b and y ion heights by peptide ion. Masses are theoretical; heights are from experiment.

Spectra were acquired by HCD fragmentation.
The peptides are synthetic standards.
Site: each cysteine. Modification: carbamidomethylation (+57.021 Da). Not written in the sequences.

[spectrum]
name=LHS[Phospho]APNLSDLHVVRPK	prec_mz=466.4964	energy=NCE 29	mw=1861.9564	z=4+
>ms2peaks
147.113(5%) y1
200.139(3%) y5^3
244.166(8%) y2
251.150(28%) b2
299.705(2%) y5^2
350.644(6%) b6^2
368.235(33%) y6^2
400.267(10%) y3
407.186(2%) b7^2
418.149(9%) b3
424.777(32%) y7^2
458.933(4%) y12^3
482.290(41%) y8^2
489.186(21%) b4
499.335(32%) y4
525.806(100%) y9^2
582.348(35%) y10^2
598.404(42%) y5
639.370(15%) y11^2
700.281(29%) b6
735.462(16%) y6
963.573(2%) y8
1050.605(3%) y9

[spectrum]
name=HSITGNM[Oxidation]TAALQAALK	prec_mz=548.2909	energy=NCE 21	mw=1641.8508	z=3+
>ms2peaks
147.113(12%) y1
260.197(9%) y2
331.234(3%) y3
379.169(58%) b7^2
402.271(9%) y4
429.692(27%) b8^2
439.230(3%) b4
465.211(15%) b9^2
500.729(12%) b10^2
517.289(9%) y10^2
610.294(30%) b6
643.414(42%) y6
656.819(12%) b13^2
714.451(100%) y7
757.330(12%) b7
785.488(42%) y8
858.377(9%) b8
886.536(33%) y9

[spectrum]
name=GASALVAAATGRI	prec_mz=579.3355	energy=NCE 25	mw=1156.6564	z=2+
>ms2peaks
129.066(2%) b2
216.098(6%) b3
287.135(19%) b4
288.203(2%) y2
345.224(13%) y3
379.730(1%) y8^2
400.219(36%) b5
436.272(2%) y9^2
446.272(19%) y4
499.287(25%) b6
513.788(4%) b12^2
517.309(33%) y5
570.325(23%) b7
588.346(51%) y6
641.362(11%) b8
659.383(100%) y7
712.399(4%) b9
758.452(66%) y8
813.446(2%) b10
871.536(18%) y9
942.573(3%) y10
1029.605(1%) y11

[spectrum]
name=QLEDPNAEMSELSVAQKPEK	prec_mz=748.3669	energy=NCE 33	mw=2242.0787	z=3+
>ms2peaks
147.113(29%) y1
187.108(7%) y3^2
242.150(18%) b2
251.155(4%) y4^2
276.155(6%) y2
371.193(6%) b3
373.208(100%) y3
400.237(7%) y7^2
443.753(7%) y8^2
486.219(6%) b4
500.295(6%) y9^2
501.303(38%) y4
608.333(7%) y11^2
629.362(21%) y5
673.853(7%) y12^2
700.399(90%) y6
738.374(14%) y13^2
768.352(4%) b7
773.893(11%) y14^2
799.467(40%) y7
830.914(11%) y15^2
886.499(86%) y8
897.395(22%) b8
936.954(6%) y17^2
999.583(44%) y9
1128.626(25%) y10
1215.658(38%) y11
1346.698(18%) y12

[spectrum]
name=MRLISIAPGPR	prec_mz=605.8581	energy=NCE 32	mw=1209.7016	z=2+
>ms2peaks
175.119(22%) y1
272.172(6%) y2
288.149(43%) b2
401.233(8%) b3
426.246(42%) y4
497.283(32%) y5
514.317(8%) b4
540.338(11%) y10^2
610.367(13%) y6
697.399(76%) y7
714.433(24%) b6
785.470(100%) b7
810.483(49%) y8
923.567(96%) y9
939.544(28%) b9
1036.597(6%) b10

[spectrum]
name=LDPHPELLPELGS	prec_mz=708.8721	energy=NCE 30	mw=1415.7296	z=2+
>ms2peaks
106.050(5%) y1
163.071(15%) y2
229.118(4%) b2
276.155(15%) y3
405.198(2%) y4
458.250(4%) b8^2
463.230(11%) b4
502.251(48%) y5
506.777(9%) b9^2
571.298(15%) b10^2
594.817(2%) y11^2
615.335(4%) y6
627.840(3%) b11^2
656.351(5%) b12^2
689.325(2%) b6
802.409(20%) b7
915.493(100%) b8
954.514(2%) y9
1012.546(2%) b9
1141.589(67%) b10
1254.673(8%) b11

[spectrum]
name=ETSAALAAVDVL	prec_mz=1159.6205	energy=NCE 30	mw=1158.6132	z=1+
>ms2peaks
231.098(6%) b2
231.170(4%) y2
318.130(3%) b3
346.197(3%) y3
389.167(15%) b4
460.204(73%) b5
573.288(68%) b6
644.325(100%) b7
715.362(81%) b8
814.430(24%) b9
929.457(15%) b10

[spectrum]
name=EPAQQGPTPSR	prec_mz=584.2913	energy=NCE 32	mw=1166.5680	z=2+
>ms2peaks
175.119(5%) y1
227.103(2%) b2
262.151(3%) y2
359.204(60%) y3
371.696(1%) y7^2
426.198(3%) b4
435.725(3%) y8^2
460.251(3%) y4
471.244(1%) y9^2
519.770(10%) y10^2
554.257(2%) b5
557.304(33%) y5
614.326(100%) y6
742.384(44%) y7
870.443(9%) y8
941.480(12%) y9

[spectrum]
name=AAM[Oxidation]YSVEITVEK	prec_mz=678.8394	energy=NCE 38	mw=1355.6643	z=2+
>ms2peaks
143.081(52%) b2
147.113(47%) y1
276.155(75%) y2
290.117(80%) b3
375.224(51%) y3
453.180(2%) b4
476.271(100%) y4
589.356(44%) y5
718.398(41%) y6
817.467(30%) y7
904.499(52%) y8
1067.562(32%) y9

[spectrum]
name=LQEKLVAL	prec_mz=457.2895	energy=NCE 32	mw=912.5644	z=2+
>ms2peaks
132.102(100%) y1
203.139(74%) y2
242.150(54%) b2
302.207(3%) y3
306.689(1%) b5^2
356.224(2%) b6^2
371.193(12%) b3
391.742(18%) b7^2
400.747(3%) y7^2
415.292(3%) y4
499.287(29%) b4
543.386(13%) y5
612.372(40%) b5
672.429(34%) y6
711.440(28%) b6
782.477(23%) b7
800.488(12%) y7

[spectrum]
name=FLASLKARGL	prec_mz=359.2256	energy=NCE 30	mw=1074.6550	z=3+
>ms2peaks
132.102(13%) y1
189.123(6%) y2
261.160(9%) b2
272.682(19%) y5^2
329.224(25%) y6^2
345.224(8%) y3
372.740(58%) y7^2
408.259(100%) y8^2
416.262(77%) y4
464.801(49%) y9^2
544.357(99%) y5
657.441(37%) y6
744.473(52%) y7
815.510(15%) y8

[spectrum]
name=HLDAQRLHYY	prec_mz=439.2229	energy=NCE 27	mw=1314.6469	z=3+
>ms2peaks
182.081(78%) y1
251.150(17%) b2
345.145(20%) y2
361.191(7%) b6^2
366.177(5%) b3
417.733(14%) b7^2
437.214(3%) b4
475.746(6%) y7^2
486.262(100%) b8^2
533.259(10%) y8^2
567.794(13%) b9^2
589.801(12%) y9^2
721.374(11%) b6
834.458(8%) b7

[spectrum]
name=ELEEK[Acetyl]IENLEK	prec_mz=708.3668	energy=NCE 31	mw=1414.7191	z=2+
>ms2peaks
147.113(16%) y1
243.134(31%) b2
276.155(19%) y2
372.177(9%) b3
389.239(14%) y3
458.261(11%) y7^2
501.219(3%) b4
503.282(42%) y4
522.782(3%) y8^2
587.304(2%) y9^2
632.325(91%) y5
635.314(8%) b10^2
643.846(1%) y10^2
671.325(7%) b5
745.409(100%) y6
784.409(3%) b6
915.515(53%) y7
1044.557(45%) y8
1140.578(2%) b9
1173.600(47%) y9
1286.684(2%) y10